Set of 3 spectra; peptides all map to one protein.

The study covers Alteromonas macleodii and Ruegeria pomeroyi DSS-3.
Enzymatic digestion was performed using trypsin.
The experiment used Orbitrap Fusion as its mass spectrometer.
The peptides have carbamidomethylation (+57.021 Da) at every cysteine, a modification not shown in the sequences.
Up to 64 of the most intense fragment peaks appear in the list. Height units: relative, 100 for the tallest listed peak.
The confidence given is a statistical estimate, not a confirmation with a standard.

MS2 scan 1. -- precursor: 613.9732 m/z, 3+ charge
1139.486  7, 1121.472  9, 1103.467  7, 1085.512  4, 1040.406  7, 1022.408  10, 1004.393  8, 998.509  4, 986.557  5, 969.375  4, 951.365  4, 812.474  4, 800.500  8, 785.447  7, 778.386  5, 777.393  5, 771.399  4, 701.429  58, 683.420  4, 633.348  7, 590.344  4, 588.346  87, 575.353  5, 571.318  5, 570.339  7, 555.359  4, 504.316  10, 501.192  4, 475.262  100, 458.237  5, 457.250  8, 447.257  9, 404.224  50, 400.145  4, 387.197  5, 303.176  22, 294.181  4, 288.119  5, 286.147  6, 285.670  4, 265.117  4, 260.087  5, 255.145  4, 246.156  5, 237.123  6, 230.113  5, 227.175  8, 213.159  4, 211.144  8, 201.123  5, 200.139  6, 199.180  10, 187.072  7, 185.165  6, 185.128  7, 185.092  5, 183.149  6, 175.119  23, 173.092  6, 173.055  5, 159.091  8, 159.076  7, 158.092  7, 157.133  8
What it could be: {"GDSGTTYTADAVILATGAR": "secure"}
Annotation:
ion	m/z
LA-CO internal	157.133
y1-NH3	158.092
GT internal	159.076
b2	173.055
TA internal	173.092
y1	175.119
LA internal	185.128
VI-CO internal	185.165
AD internal	187.072
IL-CO internal	199.180
VI internal	213.159
IL internal	227.175
ATG internal	230.113
TY-CO internal	237.123
y2	246.156
b3	260.087
TY internal	265.117
y6-H2O 2+	285.670
y3-NH3	286.147
TAD internal	288.119
y3	303.176
y4-NH3	387.197
b5-H2O	400.145
y4	404.224
y5-H2O	457.250
y5-NH3	458.237
y5	475.262
b6-H2O	501.192
y6-H2O	570.339
y6-NH3	571.318
y6	588.346
y7-H2O	683.420
y7	701.429
y8	800.500
b10-H2O	951.365
b10	969.375
y10	986.557
b11-H2O	1022.408
b11	1040.406
b12-H2O	1121.472
b12	1139.486

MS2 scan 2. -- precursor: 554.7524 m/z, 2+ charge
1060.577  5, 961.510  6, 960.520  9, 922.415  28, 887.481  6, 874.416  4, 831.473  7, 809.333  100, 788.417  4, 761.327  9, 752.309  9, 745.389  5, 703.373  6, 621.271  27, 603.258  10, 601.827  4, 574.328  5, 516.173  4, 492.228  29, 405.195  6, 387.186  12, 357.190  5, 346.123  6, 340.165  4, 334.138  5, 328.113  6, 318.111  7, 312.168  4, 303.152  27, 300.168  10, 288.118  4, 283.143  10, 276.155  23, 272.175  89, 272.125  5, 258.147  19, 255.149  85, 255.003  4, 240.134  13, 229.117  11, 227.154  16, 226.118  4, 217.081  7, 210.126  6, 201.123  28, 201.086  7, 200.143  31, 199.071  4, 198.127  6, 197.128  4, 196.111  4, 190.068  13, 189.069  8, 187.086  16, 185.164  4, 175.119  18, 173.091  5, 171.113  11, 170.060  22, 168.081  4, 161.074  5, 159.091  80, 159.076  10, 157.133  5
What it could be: {"WLGMESEEK": "secure"}
Annotation:
ion	m/z
imm W	159.091
GM-CO internal	161.074
LG internal	171.113
GM internal	189.069
ES-H2O internal	199.071
ES internal	217.081
y2-H2O	258.147
a2	272.175
y2	276.155
b2	300.168
GME internal	318.111
ESE-H2O internal	328.113
ESE internal	346.123
b3	357.190
y3-H2O	387.186
y3	405.195
y4	492.228
y5-H2O	603.258
y5	621.271
y6	752.309
y7	809.333
y8	922.415

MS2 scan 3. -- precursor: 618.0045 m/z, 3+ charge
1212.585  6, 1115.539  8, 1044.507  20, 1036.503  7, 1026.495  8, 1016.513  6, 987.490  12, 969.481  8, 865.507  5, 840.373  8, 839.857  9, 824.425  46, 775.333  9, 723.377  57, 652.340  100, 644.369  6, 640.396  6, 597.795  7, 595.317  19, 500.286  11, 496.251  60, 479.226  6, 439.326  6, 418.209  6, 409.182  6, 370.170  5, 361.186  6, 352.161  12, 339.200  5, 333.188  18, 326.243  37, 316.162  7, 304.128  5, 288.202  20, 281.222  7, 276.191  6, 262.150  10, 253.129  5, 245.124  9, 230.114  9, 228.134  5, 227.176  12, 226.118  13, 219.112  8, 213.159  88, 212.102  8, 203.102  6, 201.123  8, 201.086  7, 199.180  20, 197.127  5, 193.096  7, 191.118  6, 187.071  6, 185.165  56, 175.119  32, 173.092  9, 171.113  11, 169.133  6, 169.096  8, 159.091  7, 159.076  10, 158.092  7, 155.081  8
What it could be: {"VLIIGSGPAGYTAGVYASR": "secure"}
Annotation:
ion	m/z
GP internal	155.081
y1-NH3	158.092
AS internal	159.076
PA internal	169.096
IG internal	171.113
TA internal	173.092
y1	175.119
a2	185.165
LI-CO internal	199.180
TAG-H2O internal	212.102
b2	213.159
GPA internal	226.118
LI internal	227.176
AGV internal	228.134
TAG internal	230.114
y2-NH3	245.124
y2	262.150
y3-NH3	316.162
b3	326.243
y3	333.188
b4	439.326
y4-NH3	479.226
y4	496.251
y5	595.317
y12-H2O 2+	597.795
b7	640.396
y6	652.340
y7	723.377
y8	824.425
b10	865.507
y9-H2O	969.481
y9	987.490
y10-H2O	1026.495
y10	1044.507
y11	1115.539

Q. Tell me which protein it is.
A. Thioredoxin reductase (trxB, Q5LUZ9, Ruegeria pomeroyi).

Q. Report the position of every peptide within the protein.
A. VLIIGSGPAGYTAGVYASR (9-27), GDSGTTYTADAVILATGAR (98-116), WLGMESEEK (119-127).

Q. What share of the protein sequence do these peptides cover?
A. The peptides include 47 of the 313 residues of the protein (15%).